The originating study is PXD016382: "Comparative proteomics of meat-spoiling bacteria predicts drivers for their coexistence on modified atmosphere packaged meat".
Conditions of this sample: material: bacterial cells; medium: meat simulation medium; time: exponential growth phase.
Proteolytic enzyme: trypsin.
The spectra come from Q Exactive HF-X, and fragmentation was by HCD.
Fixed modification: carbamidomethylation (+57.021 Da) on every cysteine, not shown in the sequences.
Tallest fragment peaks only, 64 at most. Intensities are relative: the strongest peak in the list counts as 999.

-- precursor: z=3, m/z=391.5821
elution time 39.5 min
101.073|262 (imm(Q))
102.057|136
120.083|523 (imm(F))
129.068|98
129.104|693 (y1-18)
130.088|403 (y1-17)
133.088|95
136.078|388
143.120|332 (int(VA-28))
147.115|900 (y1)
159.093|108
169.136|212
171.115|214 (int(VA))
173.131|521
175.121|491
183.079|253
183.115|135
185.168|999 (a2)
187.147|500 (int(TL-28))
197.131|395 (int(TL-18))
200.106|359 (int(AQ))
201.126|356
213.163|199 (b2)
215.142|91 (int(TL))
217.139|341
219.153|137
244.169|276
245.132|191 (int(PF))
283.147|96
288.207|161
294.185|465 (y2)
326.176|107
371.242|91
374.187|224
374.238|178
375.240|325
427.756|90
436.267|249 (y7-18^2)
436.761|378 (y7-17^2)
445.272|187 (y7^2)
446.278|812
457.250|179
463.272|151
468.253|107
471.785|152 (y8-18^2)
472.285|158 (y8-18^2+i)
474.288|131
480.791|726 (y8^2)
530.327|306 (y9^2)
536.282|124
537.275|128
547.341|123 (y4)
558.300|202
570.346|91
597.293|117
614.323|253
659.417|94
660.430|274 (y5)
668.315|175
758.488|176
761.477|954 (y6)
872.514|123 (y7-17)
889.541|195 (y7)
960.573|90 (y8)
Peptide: IVAQTLRPFK (0.99)
Error: +14.3 ppm
Explained intensity: 58%
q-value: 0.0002
Precursor neutral mass: 1171.724 Da